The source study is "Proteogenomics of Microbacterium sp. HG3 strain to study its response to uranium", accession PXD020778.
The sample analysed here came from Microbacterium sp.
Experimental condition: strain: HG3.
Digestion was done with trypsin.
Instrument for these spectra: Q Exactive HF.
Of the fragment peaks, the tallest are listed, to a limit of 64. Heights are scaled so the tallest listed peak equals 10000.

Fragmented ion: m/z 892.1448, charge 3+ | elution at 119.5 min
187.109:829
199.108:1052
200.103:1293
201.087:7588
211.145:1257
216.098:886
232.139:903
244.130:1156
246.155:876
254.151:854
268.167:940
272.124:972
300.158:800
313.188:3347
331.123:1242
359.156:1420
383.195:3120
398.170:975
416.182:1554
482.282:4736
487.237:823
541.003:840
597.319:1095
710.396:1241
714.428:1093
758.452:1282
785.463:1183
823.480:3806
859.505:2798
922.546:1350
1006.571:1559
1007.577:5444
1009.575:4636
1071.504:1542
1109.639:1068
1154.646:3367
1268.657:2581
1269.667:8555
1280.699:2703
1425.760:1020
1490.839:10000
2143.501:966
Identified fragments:
- 232.139: y2+
- 482.282: y4+
- 597.319: y5+
- 710.396: y6+
- 823.480: y7+
- 922.546: y8+
- 1009.575: y9+
- 1280.699: y12+
- 1490.839: y14+
- 201.087: b2+
- 300.158: b3+
- 1071.504: b10+
- 187.109: int. VS
- 200.103: int. QA
- 211.145: int. LP
- 216.098: int. SQ
- 268.167: int. PLG
- 272.124: int. GDV
- 313.188: int. LQA
- 331.123: int. SQD
- 383.195: int. PLGD
Ranking:
- EAVSQDELQALPLGDVSVLLDHLGR, 99%
Modifications: none
Chemical formula: C116H192N32O40
Calculated monoisotopic mass: 2673.3974 Da
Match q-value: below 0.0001
Measured neutral mass: 2673.413 Da
Stretches of unproven order: E1-A2, S4-A10, P12-L13, G14-V16, H22-L23, G24-R25
Further peaks fit a co-eluting peptide: SGVDGVDFFTSAIAAVAR, 2+, precursor 891.96. Ions: b3+ 244.130, y2+ 246.155, b4+ 359.156, y8+ 758.452, y9+ 859.505, y10+ 1006.571